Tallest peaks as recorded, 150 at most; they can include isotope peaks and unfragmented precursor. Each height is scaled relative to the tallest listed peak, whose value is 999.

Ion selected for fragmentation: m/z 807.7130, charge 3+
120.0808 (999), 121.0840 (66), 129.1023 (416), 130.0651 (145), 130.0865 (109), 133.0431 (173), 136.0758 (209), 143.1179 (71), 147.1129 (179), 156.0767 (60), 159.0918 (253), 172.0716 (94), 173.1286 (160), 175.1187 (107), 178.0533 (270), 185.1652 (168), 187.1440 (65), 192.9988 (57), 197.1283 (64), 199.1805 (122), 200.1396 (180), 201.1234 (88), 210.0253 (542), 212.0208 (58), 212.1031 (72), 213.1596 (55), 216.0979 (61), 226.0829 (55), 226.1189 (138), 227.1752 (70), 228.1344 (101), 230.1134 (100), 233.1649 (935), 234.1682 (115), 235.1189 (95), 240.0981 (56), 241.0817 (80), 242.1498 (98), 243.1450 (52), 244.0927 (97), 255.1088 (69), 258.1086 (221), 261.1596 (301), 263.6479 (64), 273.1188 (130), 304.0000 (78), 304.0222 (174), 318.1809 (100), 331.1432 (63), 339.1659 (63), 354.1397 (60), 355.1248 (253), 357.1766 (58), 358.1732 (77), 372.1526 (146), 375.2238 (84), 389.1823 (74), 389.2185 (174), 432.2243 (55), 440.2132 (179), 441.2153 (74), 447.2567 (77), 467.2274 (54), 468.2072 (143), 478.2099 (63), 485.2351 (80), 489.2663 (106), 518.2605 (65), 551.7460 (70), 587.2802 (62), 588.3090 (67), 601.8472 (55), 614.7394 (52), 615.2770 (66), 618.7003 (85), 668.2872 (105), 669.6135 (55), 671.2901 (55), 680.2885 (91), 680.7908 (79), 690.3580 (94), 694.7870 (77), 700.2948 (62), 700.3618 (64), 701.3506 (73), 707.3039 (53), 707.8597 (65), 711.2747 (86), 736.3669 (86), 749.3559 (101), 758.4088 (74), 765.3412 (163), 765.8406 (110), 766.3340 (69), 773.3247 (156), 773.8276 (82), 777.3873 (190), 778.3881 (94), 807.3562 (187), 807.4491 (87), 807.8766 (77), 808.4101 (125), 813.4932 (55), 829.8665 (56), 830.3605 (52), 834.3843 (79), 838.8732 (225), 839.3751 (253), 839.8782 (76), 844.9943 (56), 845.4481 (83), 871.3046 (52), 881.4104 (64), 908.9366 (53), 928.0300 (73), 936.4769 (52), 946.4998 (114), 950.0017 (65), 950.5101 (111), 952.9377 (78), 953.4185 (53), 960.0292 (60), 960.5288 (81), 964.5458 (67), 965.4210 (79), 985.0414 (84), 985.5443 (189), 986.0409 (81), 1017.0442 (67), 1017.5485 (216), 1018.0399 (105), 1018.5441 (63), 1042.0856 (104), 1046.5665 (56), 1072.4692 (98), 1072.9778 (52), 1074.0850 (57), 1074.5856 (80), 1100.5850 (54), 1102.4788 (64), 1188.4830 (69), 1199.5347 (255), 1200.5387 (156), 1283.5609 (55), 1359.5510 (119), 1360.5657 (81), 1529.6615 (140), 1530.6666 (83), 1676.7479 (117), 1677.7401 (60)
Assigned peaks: imm. F at 120.08, a2 at 233.16, b2 at 261.16, y10 at 1199.53, y14(2+) iso1 at 839.38, y14(2+) at 838.87, b3 at 389.22, imm. C(cam) at 133.04, y13(2+) at 765.34, y10 iso1 at 1200.54, internal QEN at 372.15, y13 at 1529.66, y14 at 1676.75, a2 iso1 at 234.17, y13(2+) iso1 at 765.84, y4 at 489.27, internal IFG at 318.18, y18-17(2+) at 1072.47, y11(2+) at 680.29, internal PHMTED at 711.27, y3 at 375.22, y13 iso1 at 1530.67, internal IQEN at 485.24, y11(2+) iso1 at 680.79, y7 at 834.38, y8 at 965.42, internal DNK at 358.17, y14(2+) iso2 at 839.88, y9(2+) at 551.75, imm. F iso1 at 121.08, b5-17 at 615.28, b4 at 518.26, y9 at 1102.48, internal GIC[Carbamidomethyl] at 331.14, internal FGIC[Carbamidomethyl] at 478.21, internal ENI-18 at 339.17, internal QEN-18 at 354.14, y14 iso1 at 1677.74, internal ENI at 357.18, y14-18(2+) at 829.87, internal NIFG at 432.22, y18-17(2+) iso1 at 1072.98
Peptide call: FIQENIFGIC[Carbamidomethyl]PHMTEDNKDL, 99%
Modified residues: carbamidomethylation on C10 | Molecular formula: C106H161N27O34S2 | Explained intensity: 36% | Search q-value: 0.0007 | Protein match: Protein disulfide-isomerase A3 (PDIA3, P30101) | Protein positions: 235-254 | Taxon: Homo sapiens | Observed mass: 2420.117 Da | Peptide ends: one end was not made by the enzyme | Stretches of unproven order: F1-I2, N5-I6, G8-I9, T14-D16, K18-L20

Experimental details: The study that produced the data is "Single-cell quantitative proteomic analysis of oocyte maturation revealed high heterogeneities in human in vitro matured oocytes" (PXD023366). Sample from Homo sapiens. The sample: material: oocyte (single cell); time: metaphase II; treatment: in vitro maturation. The protease here was trypsin. The instrument was Q Exactive HF, and the fragmentation method was HCD.